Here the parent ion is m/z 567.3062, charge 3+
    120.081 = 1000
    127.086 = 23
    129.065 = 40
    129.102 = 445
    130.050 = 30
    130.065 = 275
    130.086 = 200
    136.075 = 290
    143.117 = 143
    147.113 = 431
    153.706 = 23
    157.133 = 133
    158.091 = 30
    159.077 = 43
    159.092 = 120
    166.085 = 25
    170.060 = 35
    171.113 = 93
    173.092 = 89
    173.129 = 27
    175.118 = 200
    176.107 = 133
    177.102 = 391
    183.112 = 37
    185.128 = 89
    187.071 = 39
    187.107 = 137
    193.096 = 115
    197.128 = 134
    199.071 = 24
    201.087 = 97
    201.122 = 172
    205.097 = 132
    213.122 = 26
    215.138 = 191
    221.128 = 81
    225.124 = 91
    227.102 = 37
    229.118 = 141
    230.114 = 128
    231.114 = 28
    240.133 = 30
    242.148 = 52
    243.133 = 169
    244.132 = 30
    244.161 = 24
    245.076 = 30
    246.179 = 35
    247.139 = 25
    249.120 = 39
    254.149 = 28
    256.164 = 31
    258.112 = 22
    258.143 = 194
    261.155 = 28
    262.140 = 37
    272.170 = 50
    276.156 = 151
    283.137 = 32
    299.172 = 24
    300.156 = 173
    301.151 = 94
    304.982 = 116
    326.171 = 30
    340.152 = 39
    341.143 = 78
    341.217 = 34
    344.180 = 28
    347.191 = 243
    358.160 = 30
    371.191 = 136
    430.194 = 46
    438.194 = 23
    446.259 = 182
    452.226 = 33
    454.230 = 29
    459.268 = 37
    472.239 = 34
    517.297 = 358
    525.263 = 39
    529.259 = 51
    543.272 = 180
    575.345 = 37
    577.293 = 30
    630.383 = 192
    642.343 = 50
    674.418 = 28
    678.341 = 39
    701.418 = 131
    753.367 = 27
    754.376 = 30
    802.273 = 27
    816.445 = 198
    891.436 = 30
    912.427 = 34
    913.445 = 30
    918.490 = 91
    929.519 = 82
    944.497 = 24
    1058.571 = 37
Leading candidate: LETQAVELDALAVAEK, probability 0.99
PTMs: none; Formula: C74H126N18O27; Precursor error: -4.2 ppm; Share of listed intensity explained: 43%; Cleavages seen: 14 of 15; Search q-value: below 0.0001; Protein's organism: Mus musculus; Precursor neutral mass: 1698.897 Da; Residues whose order the peaks leave open: L1-E2
Peak assignments: y1 +K = 147.113 | y2 +E = 276.156 | y3 +A = 347.191 | y4 +V = 446.259 | y5 +A = 517.297 | y6 +L = 630.383 | y7 +A = 701.418 | y8 +D = 816.445 | y9 +L = 929.519 | y10 +E = 1058.571 | b2 +LE = 243.133 | b3 +T = 344.180 | b4 +Q = 472.239 | b5 +A = 543.272 | b6 +V = 642.343 | y1-H2O = 129.102 | y1-NH3 = 130.086 | y2-H2O = 258.143 | b2-H2O = 225.124 | b3-H2O = 326.171 | b4-H2O = 454.230 | b5-H2O = 525.263 | a2 = 215.138 | AVA internal = 242.148 | ALA internal = 256.164 | TQA-H2O internal = 283.137 | QAV internal = 299.172 | AVE internal = 300.156 | TQA internal = 301.151 | ELD-H2O internal = 340.152 | ELD internal = 358.160 | DALA internal = 371.191 | ETQA internal = 430.194

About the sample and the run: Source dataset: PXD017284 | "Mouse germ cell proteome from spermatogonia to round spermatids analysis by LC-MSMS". The sample was sourced from Mus musculus. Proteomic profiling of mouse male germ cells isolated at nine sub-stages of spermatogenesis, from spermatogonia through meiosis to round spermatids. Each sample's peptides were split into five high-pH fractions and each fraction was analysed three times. Sample details: material: male germ cells; time: round spermatids; fraction: fraction 1. Enzymatic digestion was performed using trypsin. Instrument = Q Exactive HF; fragmentation = HCD.